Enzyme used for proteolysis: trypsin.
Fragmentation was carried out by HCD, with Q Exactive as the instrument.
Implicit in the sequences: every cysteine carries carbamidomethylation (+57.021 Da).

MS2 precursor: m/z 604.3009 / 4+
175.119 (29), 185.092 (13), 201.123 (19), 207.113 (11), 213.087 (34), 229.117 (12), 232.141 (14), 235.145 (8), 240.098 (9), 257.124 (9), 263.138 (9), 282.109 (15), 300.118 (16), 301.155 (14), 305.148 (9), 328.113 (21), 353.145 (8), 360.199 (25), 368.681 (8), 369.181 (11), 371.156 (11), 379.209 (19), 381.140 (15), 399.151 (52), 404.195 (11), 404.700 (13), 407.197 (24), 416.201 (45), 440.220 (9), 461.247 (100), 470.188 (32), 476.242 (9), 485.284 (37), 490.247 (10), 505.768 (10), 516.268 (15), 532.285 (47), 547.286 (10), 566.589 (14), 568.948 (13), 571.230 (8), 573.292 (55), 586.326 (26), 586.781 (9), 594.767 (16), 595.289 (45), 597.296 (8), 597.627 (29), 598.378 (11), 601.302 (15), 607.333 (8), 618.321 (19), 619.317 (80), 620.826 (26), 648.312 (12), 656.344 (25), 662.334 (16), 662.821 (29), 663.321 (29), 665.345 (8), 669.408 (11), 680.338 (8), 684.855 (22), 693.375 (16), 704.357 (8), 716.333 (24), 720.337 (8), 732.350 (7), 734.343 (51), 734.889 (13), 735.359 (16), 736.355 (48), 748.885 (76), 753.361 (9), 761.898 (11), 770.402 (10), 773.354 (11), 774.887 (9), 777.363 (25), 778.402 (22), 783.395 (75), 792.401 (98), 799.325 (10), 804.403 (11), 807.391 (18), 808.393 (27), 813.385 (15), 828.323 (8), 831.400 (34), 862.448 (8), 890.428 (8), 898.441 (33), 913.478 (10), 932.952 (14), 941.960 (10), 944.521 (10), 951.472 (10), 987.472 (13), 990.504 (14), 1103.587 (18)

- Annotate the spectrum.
  175.119,y1
360.199,y3
461.247,y4
532.285,y5
619.317,y6
734.343,y7
831.400,y8
416.201,y8++
648.312,b5
862.448,b7
990.504,b8
1103.587,b9
620.826,b10++
656.344,b11++
684.855,b12++
748.885,b13++
792.401,b14++
898.441,b16++
941.960,b17++
601.302,y6-H2O
301.155,y6-H2O++
716.333,y7-H2O
813.385,y8-H2O
407.197,y8-H2O++
783.395,b14-H2O++
932.952,b17-H2O++
185.092,int SP
213.087,int PD
257.124,int AGQ
282.109,int SPD-H2O
300.118,int SPD
371.156,int PDSA
379.209,int QLH

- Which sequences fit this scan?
  SQRFETLQLHAGQSPDSATNAR
Est. probability: 99%